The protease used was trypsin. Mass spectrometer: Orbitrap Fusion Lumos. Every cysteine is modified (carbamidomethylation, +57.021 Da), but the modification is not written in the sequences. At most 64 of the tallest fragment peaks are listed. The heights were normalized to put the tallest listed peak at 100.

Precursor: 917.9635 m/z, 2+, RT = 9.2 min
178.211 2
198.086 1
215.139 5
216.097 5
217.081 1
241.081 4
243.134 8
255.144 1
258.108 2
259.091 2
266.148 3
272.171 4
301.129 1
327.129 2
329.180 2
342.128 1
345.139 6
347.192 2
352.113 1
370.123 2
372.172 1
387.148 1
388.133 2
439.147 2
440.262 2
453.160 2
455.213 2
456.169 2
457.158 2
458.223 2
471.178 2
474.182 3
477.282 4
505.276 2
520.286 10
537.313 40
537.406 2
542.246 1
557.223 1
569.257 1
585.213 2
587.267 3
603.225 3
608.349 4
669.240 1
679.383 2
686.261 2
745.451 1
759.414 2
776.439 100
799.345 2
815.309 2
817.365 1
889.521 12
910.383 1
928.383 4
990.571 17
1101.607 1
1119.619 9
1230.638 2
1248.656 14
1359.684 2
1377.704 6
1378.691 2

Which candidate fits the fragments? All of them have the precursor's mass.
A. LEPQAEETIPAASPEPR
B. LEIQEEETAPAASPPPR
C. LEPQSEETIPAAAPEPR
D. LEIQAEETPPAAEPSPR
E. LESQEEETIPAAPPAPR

The answer is E, LESQEEETIPAAPPAPR. Compare the matched b and y ions: 2 for A, 2 for B, 2 for C, 2 for D and 14 for E.

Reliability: 99%
Interpreted peaks:
- y(8), 776.44
- y(5), 537.31
- y(10), 990.57
- y(12), 1248.66
- y(9), 889.52
- y(5)-17, 520.29
- y(11), 1119.62
- b(2), 243.13
- y(13), 1377.70
- internal ESQ, 345.14
- internal SQ, 216.10
- a(2), 215.14
- b(8)-18, 928.38
- y(6), 608.35
- y(2), 272.17
- internal EE-18, 241.08
- b(5), 587.27
- internal ESQE, 474.18
- internal APP, 266.15
- internal QE, 258.11
- internal ESQ-18, 327.13
- internal EEE-18, 370.12
- internal EEE, 388.13
- y(13)-18, 1359.68
- y(8)-17, 759.41
- y(4), 440.26
- internal PAAPPA, 505.28
- internal EE, 259.09
- b(4), 458.22
- y(7), 679.38
- y(12)-18, 1230.64
- internal QEE, 387.15
- internal ES, 217.08
- y(2)-17, 255.14
- internal SQ-18, 198.09
- b(5)-18, 569.26
- y(11)-18, 1101.61